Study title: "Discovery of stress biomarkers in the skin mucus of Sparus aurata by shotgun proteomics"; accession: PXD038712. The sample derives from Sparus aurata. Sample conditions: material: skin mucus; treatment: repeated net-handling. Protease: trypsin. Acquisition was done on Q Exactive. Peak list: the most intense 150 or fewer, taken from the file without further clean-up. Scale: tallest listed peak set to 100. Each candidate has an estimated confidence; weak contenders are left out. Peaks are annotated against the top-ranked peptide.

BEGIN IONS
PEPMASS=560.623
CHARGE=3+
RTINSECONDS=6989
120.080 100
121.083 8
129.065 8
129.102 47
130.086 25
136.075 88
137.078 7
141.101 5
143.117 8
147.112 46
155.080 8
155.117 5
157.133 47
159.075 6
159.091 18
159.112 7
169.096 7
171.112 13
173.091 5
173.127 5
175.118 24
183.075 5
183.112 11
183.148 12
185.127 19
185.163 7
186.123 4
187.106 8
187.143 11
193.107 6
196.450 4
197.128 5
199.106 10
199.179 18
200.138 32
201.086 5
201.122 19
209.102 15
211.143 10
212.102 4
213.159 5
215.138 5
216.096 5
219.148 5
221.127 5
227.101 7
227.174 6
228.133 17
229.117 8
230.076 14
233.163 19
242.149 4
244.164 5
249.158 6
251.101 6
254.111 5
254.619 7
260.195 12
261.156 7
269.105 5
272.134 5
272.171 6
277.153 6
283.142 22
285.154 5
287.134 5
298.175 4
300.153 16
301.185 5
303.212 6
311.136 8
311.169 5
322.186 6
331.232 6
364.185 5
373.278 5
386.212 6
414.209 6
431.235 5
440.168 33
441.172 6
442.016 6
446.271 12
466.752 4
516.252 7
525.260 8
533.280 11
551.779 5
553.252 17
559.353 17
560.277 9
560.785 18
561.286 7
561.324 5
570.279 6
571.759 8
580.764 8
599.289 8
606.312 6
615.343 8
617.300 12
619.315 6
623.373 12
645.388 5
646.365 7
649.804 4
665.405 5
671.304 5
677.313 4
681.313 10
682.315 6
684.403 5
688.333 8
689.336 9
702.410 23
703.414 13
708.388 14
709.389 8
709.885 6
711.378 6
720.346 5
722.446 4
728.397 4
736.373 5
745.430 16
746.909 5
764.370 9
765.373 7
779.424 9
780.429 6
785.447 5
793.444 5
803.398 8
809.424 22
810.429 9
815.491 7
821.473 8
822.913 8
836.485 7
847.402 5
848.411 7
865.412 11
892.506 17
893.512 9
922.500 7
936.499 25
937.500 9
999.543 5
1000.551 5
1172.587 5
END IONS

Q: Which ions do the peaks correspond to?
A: 147.112: y1; 260.195: y2; 373.278: y3; 187.143: y3 2+; 623.373: y5; 722.446: y6; 836.485: y7; 999.543: y8; 269.105: b2; 440.168: b4; 553.252: b5; 681.313: b6; 129.102: y1-H2O; 130.086: y1-NH3; 525.260: a5; 285.154: int GNL; 364.185: int SYL; 136.075: imm(Y); 137.078: imm(Y) iso1; 441.172: b4 iso1; 682.315: b6 iso1; 1000.551: y8 iso1

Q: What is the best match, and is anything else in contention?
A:
* HMGNLQYNVSYLLK: 0.99

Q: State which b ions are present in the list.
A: b2, b4, b5 and b6.

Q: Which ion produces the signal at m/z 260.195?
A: The peak at m/z 260.195 is the ion y2, which here means the last 2 residues (LK), charge 1+.

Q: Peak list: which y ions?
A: y1, y2, y3, y5, y6, y7 and y8.